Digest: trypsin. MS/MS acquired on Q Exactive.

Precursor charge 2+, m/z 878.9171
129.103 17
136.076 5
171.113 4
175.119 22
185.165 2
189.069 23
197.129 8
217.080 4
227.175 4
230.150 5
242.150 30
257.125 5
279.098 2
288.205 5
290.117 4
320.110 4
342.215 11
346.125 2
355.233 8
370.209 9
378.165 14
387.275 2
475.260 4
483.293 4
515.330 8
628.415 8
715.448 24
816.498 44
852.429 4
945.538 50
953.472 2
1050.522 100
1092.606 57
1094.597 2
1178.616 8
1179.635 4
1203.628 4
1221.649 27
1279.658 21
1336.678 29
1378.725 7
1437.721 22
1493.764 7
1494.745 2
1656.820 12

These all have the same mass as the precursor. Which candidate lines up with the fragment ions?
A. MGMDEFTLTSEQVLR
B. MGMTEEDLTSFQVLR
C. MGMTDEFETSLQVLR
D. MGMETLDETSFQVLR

Answer: C
The b and y ion matches total 8 for A, 8 for B, 14 for C and 7 for D.

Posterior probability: 0.99
Ions assigned:
175.119: y1
288.205: y2
387.275: y3
515.330: y4
628.415: y5
715.448: y6
816.498: y7
945.538: y8
1092.606: y9
1221.649: y10
1336.678: y11
1437.721: y12
189.069: b2
320.110: b3
1203.628: y10-18
217.080: int TD
242.150: int LQ
290.117: int GMT
346.125: int TDE
378.165: int FET